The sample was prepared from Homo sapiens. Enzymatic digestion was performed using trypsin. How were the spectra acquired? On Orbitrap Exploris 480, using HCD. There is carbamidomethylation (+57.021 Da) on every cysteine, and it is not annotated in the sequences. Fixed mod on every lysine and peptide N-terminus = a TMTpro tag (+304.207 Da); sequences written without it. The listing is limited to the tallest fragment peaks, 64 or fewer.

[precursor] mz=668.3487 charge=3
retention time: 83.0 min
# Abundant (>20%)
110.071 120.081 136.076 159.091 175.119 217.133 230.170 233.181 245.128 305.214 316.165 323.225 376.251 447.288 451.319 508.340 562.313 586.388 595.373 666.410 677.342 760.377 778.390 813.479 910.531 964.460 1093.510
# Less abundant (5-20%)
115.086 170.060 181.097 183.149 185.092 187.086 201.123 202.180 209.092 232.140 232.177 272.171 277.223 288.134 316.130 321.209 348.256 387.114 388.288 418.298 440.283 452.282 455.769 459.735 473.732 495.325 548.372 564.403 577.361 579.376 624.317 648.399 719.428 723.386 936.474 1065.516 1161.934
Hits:
- AADDTWEPFASGK (very strong)
Share of listed intensity explained: 69% | Bond coverage: 12 of 12 | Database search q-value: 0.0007 | From protein: Transthyretin (TTR, P02766) | Protein positions: 56-68 | Neutral mass: 2002.024 Da | Stretches of unproven order: none
Annotation: 120.081 -> immonium F | 159.091 -> immonium W | 217.133 -> internal PF-CO | 245.128 -> internal PF | 288.134 -> internal TW | 305.214 -> whole tag | 316.130 -> internal WE | 316.165 -> internal PFA | 348.256 -> a1 | 376.251 -> b1 | 447.288 -> b2 | 451.319 -> y1 | 455.769 -> y6++ | 508.340 -> y2 | 562.313 -> b3 | 577.361 -> y3-H2O | 595.373 -> y3 | 648.399 -> y4-H2O | 666.410 -> y4 | 677.342 -> b4 | 760.377 -> b5-H2O | 778.390 -> b5 | 813.479 -> y5 | 910.531 -> y6 | 936.474 -> a6 | 964.460 -> b6 | 1065.516 -> a7 | 1093.510 -> b7